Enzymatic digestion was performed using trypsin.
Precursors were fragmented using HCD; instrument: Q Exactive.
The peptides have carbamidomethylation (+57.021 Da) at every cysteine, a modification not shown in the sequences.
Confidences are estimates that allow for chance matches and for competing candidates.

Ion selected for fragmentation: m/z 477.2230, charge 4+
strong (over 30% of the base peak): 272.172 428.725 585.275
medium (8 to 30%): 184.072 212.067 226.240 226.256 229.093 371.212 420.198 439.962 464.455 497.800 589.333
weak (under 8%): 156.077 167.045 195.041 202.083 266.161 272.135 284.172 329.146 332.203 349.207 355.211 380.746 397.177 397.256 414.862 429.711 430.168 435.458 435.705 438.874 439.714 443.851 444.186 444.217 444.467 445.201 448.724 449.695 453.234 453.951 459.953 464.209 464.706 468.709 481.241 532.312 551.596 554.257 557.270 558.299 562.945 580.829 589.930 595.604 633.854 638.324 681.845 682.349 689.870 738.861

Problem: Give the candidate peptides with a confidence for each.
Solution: NNSNNSNS(+79.97)PHHLLLHK
Confidence: 0.99

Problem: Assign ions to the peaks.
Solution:
212.067	b2-17
229.093	b2
266.161	y2-18
284.172	y2
332.203	y8^3+
380.746	y6^2+
397.256	y3
430.168	b4
497.800	y8^2+
532.312	y9-98^2+
589.333	y10-98^2+
638.324	y10^2+
681.845	y11^2+
682.349	y11^2+ iso1
689.870	y12-98^2+
738.861	y12^2+

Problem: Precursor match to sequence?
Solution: The computed m/z is 477.2233; the error is therefore -0.7 ppm.

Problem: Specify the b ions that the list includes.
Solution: b2 and b4.